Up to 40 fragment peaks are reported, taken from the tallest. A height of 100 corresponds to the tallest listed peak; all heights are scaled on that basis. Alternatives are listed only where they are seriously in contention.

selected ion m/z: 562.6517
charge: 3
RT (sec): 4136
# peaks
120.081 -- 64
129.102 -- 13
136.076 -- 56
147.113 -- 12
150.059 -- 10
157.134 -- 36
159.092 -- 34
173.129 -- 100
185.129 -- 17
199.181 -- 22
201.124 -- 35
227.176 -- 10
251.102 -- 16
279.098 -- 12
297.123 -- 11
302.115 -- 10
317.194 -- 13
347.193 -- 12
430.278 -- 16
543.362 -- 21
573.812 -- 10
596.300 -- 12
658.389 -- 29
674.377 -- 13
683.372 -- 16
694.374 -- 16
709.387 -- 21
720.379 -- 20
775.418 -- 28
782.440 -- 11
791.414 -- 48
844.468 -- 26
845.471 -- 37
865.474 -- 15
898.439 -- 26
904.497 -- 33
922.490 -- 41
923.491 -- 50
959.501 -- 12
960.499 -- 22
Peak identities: y1 +K at 147.113; y6 at 720.379; y7 +A at 791.414; y8 +L at 904.497; b2 +AI at 185.129; b6 at 683.372; b7 +V at 782.440; y1-H2O at 129.102; a2 at 157.134
Interpretation: AILEQQVLAEELTTK 90%
Chemical formula: C74H128N18O26 | Theoretical neutral mass: 1684.9247 Da | Mass error: +5.1 ppm | Explained intensity: 20% | Bonds covered: 6 of 14 | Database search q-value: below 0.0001 | Species: Mus musculus | Measured neutral mass: 1684.933 Da | Order not fixed by the main ion series: A1-I2, L3-Q6, E10-T14
Likely also present: YDWDLLAAR, 2+, precursor 561.79. Ions: b2 at 279.098; y3 at 317.194; y4 at 430.278; y5 at 543.362; y6 at 658.389; y7 at 844.468; y8 at 959.501

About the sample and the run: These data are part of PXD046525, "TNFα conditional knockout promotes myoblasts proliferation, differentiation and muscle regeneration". This one is from Mus musculus. Conditions of this sample: material: primary myoblasts; genotype: floxed control (Tnf flox); time: 2 days differentiation; extract: nuclear protein fraction. Enzyme used for proteolysis: trypsin. For these measurements the instrument was Orbitrap Exploris 480 and fragmentation was done by HCD.